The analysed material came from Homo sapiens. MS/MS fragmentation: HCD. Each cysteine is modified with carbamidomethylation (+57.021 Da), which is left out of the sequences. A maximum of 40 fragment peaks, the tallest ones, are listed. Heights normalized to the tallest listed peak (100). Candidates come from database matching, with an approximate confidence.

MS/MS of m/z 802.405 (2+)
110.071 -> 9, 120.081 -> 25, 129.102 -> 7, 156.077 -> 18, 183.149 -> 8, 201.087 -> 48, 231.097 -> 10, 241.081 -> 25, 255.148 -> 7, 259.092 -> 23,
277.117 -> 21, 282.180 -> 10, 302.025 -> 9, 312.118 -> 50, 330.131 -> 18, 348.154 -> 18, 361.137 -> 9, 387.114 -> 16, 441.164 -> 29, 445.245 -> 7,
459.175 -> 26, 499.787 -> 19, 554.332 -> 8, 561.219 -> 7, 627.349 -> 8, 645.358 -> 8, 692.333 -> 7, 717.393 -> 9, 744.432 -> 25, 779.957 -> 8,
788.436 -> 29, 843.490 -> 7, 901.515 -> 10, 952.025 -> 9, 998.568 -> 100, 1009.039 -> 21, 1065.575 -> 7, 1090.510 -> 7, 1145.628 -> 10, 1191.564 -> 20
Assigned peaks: y1+ +H 156.077, y2+ +V 255.148, y5+ +SIV 554.332, y6+ +Y 717.393, y7+ +A 788.436, y8+ +I 901.515, y9+ +P 998.568, y9++ 499.787, y10+ +F 1145.628, b2+ +EE 259.092, b3+ +A 330.131, b4+ +E 459.175, b2-H2O+ 241.081, b3-H2O+ 312.118, b4-H2O+ 441.164, a2+ 231.097, internal EA 201.087, internal EF 277.117, internal PIA 282.180, internal AEF 348.154, internal PIAY 445.245, internal PIAYSI 645.358, imm(H) 110.071, imm(F) 120.081
Best hit: EEAEFPIAYSIVVH (very high)
PTMs: none; Calculated monoisotopic mass: 1602.7930 Da; Protein match: Beta-1,3-galactosyl-O-glycosyl-glycoprotein beta-1,6-N-acetylglucosaminyltransferase (GCNT1, Q02742); Protein positions: 117-130; Measured neutral mass: 1602.795 Da; Order not fixed by the main ion series: S10-V12